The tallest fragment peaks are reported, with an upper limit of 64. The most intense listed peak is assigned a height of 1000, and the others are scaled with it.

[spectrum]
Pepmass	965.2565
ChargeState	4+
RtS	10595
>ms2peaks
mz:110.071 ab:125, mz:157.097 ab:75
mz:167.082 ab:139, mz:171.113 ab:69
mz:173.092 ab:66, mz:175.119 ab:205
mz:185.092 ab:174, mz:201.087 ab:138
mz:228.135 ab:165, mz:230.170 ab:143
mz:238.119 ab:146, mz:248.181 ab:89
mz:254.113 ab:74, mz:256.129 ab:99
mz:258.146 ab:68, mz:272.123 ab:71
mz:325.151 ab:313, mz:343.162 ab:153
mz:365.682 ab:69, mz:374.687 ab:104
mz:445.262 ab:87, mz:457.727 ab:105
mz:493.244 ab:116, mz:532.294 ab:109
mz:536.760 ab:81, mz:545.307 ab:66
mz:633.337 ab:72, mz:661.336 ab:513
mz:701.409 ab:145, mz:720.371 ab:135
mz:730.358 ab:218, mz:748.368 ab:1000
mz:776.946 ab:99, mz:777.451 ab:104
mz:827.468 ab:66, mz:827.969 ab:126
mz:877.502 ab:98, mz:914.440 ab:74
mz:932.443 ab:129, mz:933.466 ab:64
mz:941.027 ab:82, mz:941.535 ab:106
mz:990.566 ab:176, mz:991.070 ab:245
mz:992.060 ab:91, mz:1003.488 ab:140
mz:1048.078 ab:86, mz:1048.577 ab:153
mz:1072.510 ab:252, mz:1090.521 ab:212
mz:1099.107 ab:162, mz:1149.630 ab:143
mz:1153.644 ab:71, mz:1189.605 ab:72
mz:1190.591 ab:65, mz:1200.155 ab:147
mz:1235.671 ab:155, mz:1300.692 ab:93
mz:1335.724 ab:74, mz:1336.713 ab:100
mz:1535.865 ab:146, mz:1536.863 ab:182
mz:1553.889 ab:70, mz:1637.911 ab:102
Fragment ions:
748.368 → b6
661.336 → b5
1072.510 → b10-18
991.070 → y17(2+) isotope
730.358 → b6-18
1090.521 → b10
175.119 → y1
1536.863 → y13-17 isotope
990.566 → y17(2+)
185.092 → internal SP
228.135 → internal VQ
343.162 → internal DVQ
1048.577 → y18(2+) isotope
1535.865 → y13-17
238.119 → internal PSA-18
701.409 → y5
230.170 → intact tag
1003.488 → b9
167.082 → internal SP-18
201.087 → internal AE
720.371 → a6
932.443 → b8
827.969 → y14(2+) isotope
532.294 → b4
941.535 → y16(2+) isotope
777.451 → y13(2+) isotope
776.946 → y13(2+)
256.129 → internal PSA
445.262 → b3
1048.078 → y18(2+)
941.027 → y16(2+)
157.097 → internal SP-28
914.440 → b8-18
254.113 → internal SPS-18
633.337 → a5
1189.605 → b11
1153.644 → y9-17
272.123 → internal SPS
171.113 → internal VA
258.146 → internal ASV
173.092 → internal AT
827.468 → y14(2+)
545.307 → y4
Sequences that fit:
  (+229.16)-GSASESPSASVAEATTTDVQVTPTALLQLDREQIR, fairly high
Modified residues: a TMT 6/10/11-plex tag on the N-terminus
Molecular formula: C159[13C]4H274N45[15N]O61
Calculated monoisotopic mass: 3856.9857 Da
Precursor mass error: +2.9 ppm
Cleavages seen: 16 of 34
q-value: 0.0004
Protein: Ribosomal L1 domain-containing protein 1 (Rsl1d1, Q8BVY0)
Residues: 3-37
Species: Mus musculus
Stretches of unproven order: G1-A3, P7-S8, A12-T17, Q20-V21, P23-D30, E32-I34

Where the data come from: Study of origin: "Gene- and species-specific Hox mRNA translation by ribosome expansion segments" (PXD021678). Sample species: Mus musculus. The sample: strain: C3H/10T1/2; material: cell lysate; extract: 4xS1m aptamer RNA pulldown, RNase A eluate. The digest was prepared with trypsin. Measured on LTQ Orbitrap Elite (HCD).